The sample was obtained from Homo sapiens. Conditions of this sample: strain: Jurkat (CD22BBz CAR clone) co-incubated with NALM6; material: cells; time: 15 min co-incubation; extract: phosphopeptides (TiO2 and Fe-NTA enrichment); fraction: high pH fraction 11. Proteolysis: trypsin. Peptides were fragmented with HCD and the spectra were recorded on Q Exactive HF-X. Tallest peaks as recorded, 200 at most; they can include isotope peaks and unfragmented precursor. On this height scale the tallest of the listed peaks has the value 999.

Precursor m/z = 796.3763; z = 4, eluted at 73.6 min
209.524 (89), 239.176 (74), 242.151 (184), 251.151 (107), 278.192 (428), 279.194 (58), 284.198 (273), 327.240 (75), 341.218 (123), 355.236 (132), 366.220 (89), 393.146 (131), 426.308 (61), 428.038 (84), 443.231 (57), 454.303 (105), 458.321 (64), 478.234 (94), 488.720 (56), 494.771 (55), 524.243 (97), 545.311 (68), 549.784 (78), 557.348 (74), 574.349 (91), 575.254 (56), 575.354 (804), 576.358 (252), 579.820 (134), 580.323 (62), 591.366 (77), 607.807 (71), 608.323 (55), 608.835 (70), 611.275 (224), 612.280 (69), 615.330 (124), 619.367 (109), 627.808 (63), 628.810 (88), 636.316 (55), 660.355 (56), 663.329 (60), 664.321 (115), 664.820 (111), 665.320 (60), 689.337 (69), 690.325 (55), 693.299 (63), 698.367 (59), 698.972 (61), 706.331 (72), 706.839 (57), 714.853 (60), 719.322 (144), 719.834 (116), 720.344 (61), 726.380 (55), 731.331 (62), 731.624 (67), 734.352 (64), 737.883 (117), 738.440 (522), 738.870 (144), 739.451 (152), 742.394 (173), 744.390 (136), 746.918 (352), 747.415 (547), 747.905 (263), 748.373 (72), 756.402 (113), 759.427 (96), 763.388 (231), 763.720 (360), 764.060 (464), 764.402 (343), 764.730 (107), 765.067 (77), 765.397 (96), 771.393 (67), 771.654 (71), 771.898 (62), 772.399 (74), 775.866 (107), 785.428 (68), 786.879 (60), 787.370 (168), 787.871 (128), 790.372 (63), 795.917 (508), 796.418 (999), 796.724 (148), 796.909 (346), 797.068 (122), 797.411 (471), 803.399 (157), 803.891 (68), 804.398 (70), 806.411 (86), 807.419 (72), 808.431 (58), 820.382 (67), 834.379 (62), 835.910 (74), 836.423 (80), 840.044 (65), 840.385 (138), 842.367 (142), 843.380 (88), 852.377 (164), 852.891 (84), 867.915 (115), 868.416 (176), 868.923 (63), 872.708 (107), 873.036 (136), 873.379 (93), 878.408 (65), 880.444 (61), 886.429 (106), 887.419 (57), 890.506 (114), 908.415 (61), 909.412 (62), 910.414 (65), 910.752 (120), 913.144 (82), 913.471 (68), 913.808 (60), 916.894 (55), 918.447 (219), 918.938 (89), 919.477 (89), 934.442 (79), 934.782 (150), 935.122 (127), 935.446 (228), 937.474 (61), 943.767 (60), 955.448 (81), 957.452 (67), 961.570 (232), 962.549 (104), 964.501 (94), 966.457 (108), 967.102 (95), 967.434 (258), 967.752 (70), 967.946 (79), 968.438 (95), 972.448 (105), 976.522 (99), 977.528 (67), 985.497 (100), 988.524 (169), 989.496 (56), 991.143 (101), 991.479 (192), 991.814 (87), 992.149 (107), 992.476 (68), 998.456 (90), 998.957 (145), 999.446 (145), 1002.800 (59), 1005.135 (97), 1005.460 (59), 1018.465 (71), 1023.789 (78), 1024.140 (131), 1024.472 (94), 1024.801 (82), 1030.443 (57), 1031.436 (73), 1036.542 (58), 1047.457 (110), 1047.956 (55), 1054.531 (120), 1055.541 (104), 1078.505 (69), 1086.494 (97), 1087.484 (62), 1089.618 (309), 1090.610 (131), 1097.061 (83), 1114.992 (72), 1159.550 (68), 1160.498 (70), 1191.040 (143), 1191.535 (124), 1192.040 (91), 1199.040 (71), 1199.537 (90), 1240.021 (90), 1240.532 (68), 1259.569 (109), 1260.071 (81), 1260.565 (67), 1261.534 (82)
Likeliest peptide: LGLAVIHGEAQC[Carbamidomethyl]TELDM[Oxidation]DDGR[Label:13C(6)]HS[Phospho]PPMVK[Label:2H(4)]
P(correct): 90%
Modified residues: carbamidomethylation on C12, oxidation on M17, a heavy SILAC label on R21, phosphorylation on S23 and a SILAC label on K28
Formula: C123[13C]6H207[2H]4N38O47PS3
Theoretical neutral mass: 3181.4641 Da
Backbone bonds with an ion: 14 of 27
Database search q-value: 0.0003
Protein's organism: Homo sapiens
Measured neutral mass: 3181.476 Da
Labelled peaks: 575.354 (y5); 549.784 (y9^2); 852.377 (y14^2); 916.894 (y15^2); 967.434 (y16^2); 1047.457 (y17^2); 1240.021 (y21^2); 872.708 (y22^3); 910.414 (y23^3); 967.102 (y25^3); 1023.789 (y27^3); 284.198 (b3); 355.236 (b4); 454.303 (b5); 890.506 (b9); 961.570 (b10); 1089.618 (b11); 545.311 (b11^2); 689.337 (y12-98^2); 803.399 (y14-98^2); 820.382 (y14-64^2); 867.915 (y15-98^2); 918.447 (y16-98^2); 998.456 (y17-98^2); 1191.040 (y21-98^2); 1259.569 (y22-98^2); 327.240 (a4); 426.308 (a5); 242.151 (int(GLA)); 341.218 (int(GLAV)); 576.358 (y5 M+1); 868.416 (y15-98^2 M+1); 868.923 (y15-98^2 M+2); 873.036 (y22^3 M+1); 910.752 (y23^3 M+1); 998.957 (y17-98^2 M+1); 1047.956 (y17^2 M+1); 1191.535 (y21-98^2 M+1); 1192.040 (y21-98^2 M+2); 1240.532 (y21^2 M+1); 1260.071 (y22-98^2 M+1); 1260.565 (y22-98^2 M+2)